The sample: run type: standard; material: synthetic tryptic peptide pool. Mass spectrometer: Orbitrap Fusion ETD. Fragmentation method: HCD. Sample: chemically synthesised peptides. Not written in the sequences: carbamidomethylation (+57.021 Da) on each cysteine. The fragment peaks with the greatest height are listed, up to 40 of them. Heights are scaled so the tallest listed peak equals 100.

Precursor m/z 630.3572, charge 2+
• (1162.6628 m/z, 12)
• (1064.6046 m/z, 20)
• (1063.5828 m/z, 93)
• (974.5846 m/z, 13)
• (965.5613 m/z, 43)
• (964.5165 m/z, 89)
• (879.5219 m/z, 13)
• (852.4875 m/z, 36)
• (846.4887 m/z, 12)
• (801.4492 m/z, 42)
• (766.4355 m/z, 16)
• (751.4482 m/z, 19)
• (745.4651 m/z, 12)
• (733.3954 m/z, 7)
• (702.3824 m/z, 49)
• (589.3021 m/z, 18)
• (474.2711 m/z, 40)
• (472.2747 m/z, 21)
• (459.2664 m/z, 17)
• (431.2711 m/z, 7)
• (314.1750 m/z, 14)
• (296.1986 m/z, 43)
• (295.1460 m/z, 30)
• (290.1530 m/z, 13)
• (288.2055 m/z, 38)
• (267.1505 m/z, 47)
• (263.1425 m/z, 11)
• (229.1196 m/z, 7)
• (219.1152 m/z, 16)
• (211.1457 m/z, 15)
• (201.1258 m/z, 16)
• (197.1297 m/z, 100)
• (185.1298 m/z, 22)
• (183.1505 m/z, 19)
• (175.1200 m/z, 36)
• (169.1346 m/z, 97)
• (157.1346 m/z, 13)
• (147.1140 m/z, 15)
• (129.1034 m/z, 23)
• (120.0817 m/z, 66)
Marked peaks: 175.1200 = y1 | 290.1530 = y2 | 474.2711 = y4 | 589.3021 = y5 | 702.3824 = y6 | 801.4492 = y7 | 964.5165 = y8 | 1063.5828 = y9 | 1162.6628 = y10 | 197.1297 = b2 | 296.1986 = b3 | 459.2664 = b4 | 169.1346 = a2 | 431.2711 = a4 | 157.1346 = int. LA-CO | 185.1298 = int. LA | 201.1258 = int. LD-CO | 229.1196 = int. LD | 263.1425 = int. VY
Rank 1: PVVYVLDLADR
Estimated confidence: 99%
Molecular formula: C58H94N14O17 | Monoisotopic mass: 1258.6921 Da | Precursor mass error: +6.1 ppm | Cleavages seen: 9 of 10 | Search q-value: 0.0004 | Precursor neutral mass: 1258.700 Da | Cleavage: one end was not made by the enzyme | Order taken from the database: L8-A9